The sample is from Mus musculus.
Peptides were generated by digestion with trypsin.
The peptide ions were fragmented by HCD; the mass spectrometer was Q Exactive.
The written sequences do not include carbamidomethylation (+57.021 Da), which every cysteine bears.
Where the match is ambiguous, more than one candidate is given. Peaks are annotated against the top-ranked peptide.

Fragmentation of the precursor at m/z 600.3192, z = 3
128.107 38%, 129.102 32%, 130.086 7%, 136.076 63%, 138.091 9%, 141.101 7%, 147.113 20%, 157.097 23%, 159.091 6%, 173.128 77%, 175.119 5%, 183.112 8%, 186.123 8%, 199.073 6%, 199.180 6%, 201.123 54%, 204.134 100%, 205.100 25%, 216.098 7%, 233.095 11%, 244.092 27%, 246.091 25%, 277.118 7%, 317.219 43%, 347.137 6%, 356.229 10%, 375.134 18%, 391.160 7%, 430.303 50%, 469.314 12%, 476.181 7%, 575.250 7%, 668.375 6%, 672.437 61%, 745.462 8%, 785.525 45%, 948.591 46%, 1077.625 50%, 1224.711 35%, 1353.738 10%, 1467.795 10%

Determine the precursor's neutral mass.
Using (m/z − 1.00728) × 3, the mass is 1797.936 Da.

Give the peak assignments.
  129.102 y1-H2O
  130.086 y1-NH3
  136.076 immonium Y
  147.113 y1
  173.128 a2
  183.112 b2-H2O
  186.123 y2-H2O
  201.123 b2
  204.134 y2
  205.100 TM-CO internal
  216.098 NE-CO internal
  233.095 TM internal
  244.092 NE internal
  246.091 MN internal
  277.118 EF internal
  317.219 y3
  347.137 TMN internal
  356.229 LK[GG] internal
  375.134 MNE internal
  391.160 NEF internal
  430.303 y4
  469.314 LK[GG]L internal
  476.181 TMNE internal
  575.250 b5
  668.375 y10-H2O++
  672.437 y5
  785.525 y6
  948.591 y7
  1077.625 y8
  1224.711 y9
  1353.738 y10
  1467.795 y11

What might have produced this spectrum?
VTMNEFEYLK[GG]LLGK, probability 0.99

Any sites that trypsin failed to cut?
No site was missed.

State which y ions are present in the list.
y1, y2, y3, y4, y5, y6, y7, y8, y9, y10 and y11.

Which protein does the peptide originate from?
RAC-alpha serine/threonine-protein kinase (Akt1, P31750), residues 145 to 158.

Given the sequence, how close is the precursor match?
The calculated m/z comes out at 600.3184, for an error of +1.3 ppm.